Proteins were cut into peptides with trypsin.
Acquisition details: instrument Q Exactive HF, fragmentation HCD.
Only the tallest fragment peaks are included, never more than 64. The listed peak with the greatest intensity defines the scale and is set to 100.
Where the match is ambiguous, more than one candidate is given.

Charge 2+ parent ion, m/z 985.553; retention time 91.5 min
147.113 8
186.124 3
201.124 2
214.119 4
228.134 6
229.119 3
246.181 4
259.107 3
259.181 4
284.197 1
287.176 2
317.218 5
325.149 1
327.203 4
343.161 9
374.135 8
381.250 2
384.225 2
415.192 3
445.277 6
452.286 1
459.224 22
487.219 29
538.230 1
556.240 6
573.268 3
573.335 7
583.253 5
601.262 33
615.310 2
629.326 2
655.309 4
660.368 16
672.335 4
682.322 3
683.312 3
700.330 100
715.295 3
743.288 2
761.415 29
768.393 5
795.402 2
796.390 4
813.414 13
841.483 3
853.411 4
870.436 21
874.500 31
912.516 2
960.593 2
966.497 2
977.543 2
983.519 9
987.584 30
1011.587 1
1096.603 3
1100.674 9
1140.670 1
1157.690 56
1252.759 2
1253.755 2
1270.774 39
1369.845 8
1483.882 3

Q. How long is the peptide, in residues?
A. 18 residues long.

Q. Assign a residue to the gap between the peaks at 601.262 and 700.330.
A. They sit 99.068 apart, and that matches valine (V) (residue mass 99.068).

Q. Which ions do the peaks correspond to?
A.
* 147.113 = y1
* 246.181 = y2
* 317.218 = y3
* 445.277 = y4
* 573.335 = y5
* 660.368 = y6
* 761.415 = y7
* 874.500 = y8
* 987.584 = y9
* 1100.674 = y10
* 1157.690 = y11
* 1270.774 = y12
* 1369.845 = y13
* 1483.882 = y14
* 259.107 = b2
* 374.135 = b3
* 487.219 = b4
* 601.262 = b5
* 700.330 = b6
* 813.414 = b7
* 870.436 = b8
* 983.519 = b9
* 1096.603 = b10
* 1140.670 = y11-NH3
* 1252.759 = y12-H2O
* 1253.755 = y12-NH3
* 583.253 = b5-H2O
* 682.322 = b6-H2O
* 795.402 = b7-H2O
* 796.390 = b7-NH3
* 853.411 = b8-NH3
* 966.497 = b9-NH3
* 459.224 = a4
* 573.268 = a5
* 672.335 = a6
* 186.124 = int(NV-CO)
* 201.124 = int(DL-CO)
* 214.119 = int(NV)
* 228.134 = int(LN)
* 229.119 = int(DL)
* 284.197 = int(LGL)
* 327.203 = int(LNV)
* 343.161 = int(DLN)
* 384.225 = int(NVLG)
* 415.192 = int(SQQA)

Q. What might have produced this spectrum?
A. (-17.03)-QFDLNVLGLLLTSQQAVK (almost certain, 99%)